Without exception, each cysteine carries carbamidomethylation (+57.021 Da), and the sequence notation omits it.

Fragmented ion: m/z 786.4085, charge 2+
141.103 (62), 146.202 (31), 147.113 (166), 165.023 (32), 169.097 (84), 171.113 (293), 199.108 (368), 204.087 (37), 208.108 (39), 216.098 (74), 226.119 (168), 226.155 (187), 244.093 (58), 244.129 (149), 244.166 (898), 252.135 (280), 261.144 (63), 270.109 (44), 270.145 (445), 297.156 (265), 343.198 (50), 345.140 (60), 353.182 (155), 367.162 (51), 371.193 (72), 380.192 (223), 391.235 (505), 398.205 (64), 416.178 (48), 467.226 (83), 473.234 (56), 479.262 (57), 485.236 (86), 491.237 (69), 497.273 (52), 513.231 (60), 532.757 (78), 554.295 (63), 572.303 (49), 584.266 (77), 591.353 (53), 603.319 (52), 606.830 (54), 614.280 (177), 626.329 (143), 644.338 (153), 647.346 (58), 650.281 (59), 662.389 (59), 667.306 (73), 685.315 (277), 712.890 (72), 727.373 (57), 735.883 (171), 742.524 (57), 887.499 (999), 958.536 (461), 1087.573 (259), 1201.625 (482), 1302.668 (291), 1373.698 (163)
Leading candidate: TPATNEAPQATVFPK
Probability: 0.99
Next best: none found
Molecular formula: C70H110N18O23 | Calculated monoisotopic mass: 1570.7991 Da | Matched intensity: 84% | Bonds covered: 12 of 14 | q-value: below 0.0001 | Source protein: H-2 class II histocompatibility antigen, A-B alpha chain (H2-Aa, P14434) | Location: 107-121 | Organism: Mus musculus | Measured neutral mass: 1570.802 Da | Order not shown by the fragments: P8-Q9, T11-V12
Peak identities:
147.11: y1
244.17: y2
391.24: y3
591.35: y5
662.39: y6
887.50: y8
958.54: y9
1087.57: y10
1201.63: y11
1302.67: y12
1373.70: y13
735.88: y14++
199.11: b2
270.15: b3
371.19: b4
485.24: b5
614.28: b6
685.32: b7
226.16: y2-H2O
727.37: y14-NH3++
252.14: b3-H2O
353.18: b4-H2O
467.23: b5-H2O
667.31: b7-H2O
171.11: a2
343.20: a4
141.10: int PA-CO
169.10: int PA
216.10: int TN
226.12: int PQ
244.09: int NE
297.16: int APQ
345.14: int TNE
398.21: int PQAT
416.18: int ATNE
497.27: int PQATV
513.23: int PATNE
584.27: int PATNEA
644.34: int PQATVF

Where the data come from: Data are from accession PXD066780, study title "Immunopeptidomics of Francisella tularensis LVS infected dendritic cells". The samples were not digested with a protease. Instrument | Q Exactive.